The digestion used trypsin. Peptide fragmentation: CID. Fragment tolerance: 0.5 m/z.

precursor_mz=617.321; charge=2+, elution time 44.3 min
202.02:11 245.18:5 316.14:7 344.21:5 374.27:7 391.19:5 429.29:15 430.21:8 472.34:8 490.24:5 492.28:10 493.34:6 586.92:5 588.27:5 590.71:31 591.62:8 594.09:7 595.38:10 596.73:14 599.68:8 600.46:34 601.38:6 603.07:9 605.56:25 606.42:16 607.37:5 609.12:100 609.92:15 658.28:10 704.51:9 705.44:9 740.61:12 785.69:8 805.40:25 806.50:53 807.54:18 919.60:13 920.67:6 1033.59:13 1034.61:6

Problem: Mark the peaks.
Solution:
b2 202.02
b3 316.14
y3-NH3 374.27
y3 391.19
b4 429.29
y4 492.28
y5-NH3 588.27
y5 605.56
y6 704.51
y7 805.40

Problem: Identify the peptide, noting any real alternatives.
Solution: NSNITVLTDEK [confident]

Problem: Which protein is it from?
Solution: Staphopain B (sspB, P0C1S6), residues 153 to 163 (not unique: other genes encoding it, 2).